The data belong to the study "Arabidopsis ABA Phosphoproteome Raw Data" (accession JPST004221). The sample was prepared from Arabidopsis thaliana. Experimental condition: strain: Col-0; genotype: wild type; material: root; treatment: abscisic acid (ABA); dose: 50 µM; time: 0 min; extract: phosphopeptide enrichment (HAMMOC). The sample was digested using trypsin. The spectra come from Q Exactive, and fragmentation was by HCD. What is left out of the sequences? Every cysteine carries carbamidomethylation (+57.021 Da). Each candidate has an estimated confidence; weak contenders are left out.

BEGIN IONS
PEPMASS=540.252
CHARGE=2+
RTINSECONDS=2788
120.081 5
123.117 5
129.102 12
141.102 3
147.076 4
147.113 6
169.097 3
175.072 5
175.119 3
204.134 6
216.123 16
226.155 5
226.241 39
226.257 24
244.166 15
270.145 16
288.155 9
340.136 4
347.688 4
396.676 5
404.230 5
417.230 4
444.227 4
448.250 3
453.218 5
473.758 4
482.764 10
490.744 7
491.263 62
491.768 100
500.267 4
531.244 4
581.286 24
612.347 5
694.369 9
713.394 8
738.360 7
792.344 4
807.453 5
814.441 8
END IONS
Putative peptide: SSLLHS(ph)MPK (almost certain, 99%)
Elemental formula: C43H75N12O16PS | Matched intensity: 45% | Bonds covered: 5 of 8 | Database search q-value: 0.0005
Annotated peaks: 129.102 is y1-H2O, 147.076 is a2, 147.113 is y1, 175.072 is b2, 226.155 is y2-H2O, 244.166 is y2, 270.145 is b3-H2O, 288.155 is b3, 340.136 is y5 2+, 347.688 is y6-H3PO4 2+, 396.676 is y6 2+, 404.230 is y7-H3PO4 2+, 444.227 is y4-H3PO4, 453.218 is y7 2+, 491.263 is prec-H3PO4 2+, 531.244 is prec-H2O 2+, 581.286 is y5-H3PO4, 694.369 is y6-H3PO4, 738.360 is b7-H3PO4, 792.344 is y6, 807.453 is y7-H3PO4